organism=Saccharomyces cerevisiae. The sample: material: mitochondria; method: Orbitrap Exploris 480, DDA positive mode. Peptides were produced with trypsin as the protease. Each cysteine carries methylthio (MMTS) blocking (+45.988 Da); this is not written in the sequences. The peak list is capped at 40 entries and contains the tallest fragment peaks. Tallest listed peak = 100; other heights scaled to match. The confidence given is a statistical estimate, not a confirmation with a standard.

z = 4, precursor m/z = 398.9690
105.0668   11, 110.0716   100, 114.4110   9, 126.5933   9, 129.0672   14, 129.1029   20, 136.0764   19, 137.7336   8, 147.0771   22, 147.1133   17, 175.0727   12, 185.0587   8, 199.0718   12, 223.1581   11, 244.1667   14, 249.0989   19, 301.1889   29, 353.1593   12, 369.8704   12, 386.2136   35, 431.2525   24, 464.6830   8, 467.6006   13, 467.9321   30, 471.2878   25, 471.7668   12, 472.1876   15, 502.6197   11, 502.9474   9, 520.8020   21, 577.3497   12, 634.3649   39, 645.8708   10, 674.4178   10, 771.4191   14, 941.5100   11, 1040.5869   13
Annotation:
imm. H	110.0716
y1-H2O	129.1029
imm. Y	136.0764
a2	147.0771
y1	147.1133
b2	175.0727
y2	244.1667
y3	301.1889
int SQH	353.1593
y7^2+	386.2136
y5	471.2878
y14^3+	502.6197
y10^2+	520.8020
y11^2+	577.3497
y6	634.3649
y12^2+	645.8708
y7	771.4191
y9	941.5100
y10	1040.5869
Interpretation: SSQHIVGIHYAVGPK 0.99
Molecular formula: C72H113N21O20 | Cleavages seen: 12 of 14 | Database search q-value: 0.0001 | From protein: Casein kinase I homolog 3 (YCK3, P39962) | Residues: 5-19 | Measured neutral mass: 1591.847 Da | Residues whose order the peaks leave open: G7-I8, A11-V12